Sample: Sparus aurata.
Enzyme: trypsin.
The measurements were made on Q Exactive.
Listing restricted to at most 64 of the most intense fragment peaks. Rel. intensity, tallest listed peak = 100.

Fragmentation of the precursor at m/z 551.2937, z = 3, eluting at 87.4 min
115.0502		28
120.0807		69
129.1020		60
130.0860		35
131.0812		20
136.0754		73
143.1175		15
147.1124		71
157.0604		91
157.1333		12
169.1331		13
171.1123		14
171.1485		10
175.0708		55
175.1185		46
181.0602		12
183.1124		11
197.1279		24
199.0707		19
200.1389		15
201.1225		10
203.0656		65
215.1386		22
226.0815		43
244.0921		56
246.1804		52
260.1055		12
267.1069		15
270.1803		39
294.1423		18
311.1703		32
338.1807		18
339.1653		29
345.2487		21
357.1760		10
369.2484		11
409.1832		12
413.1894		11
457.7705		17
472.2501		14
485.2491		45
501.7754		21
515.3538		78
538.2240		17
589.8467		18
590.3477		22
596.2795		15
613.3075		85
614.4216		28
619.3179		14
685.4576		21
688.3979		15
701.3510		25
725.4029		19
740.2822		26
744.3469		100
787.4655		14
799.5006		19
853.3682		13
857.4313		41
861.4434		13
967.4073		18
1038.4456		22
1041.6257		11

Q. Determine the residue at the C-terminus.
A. Lysine (K).

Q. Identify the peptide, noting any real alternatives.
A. SDDGVHEINAVGLVVK
Certainty: almost certain, 99%

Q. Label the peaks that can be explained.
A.
129.1020 y1-18
130.0860 y1-17
147.1124 y1
175.0708 a2
203.0656 b2
246.1804 y2
270.1803 internal VGL
339.1653 internal EIN-18
345.2487 y3
357.1760 internal EIN
369.2484 internal VGLV
409.1832 internal DGVH
515.3538 y5
589.8467 y11^2
590.3477 y11^2 isotope
614.4216 y6
685.4576 y7
725.4029 y14^2
740.2822 b7
799.5006 y8
853.3682 b8
967.4073 b9
1038.4456 b10
1041.6257 y10

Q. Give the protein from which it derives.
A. Septin-type G domain-containing protein (A0A671WIY5), residues 172 to 187.

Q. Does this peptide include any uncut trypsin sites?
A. None present.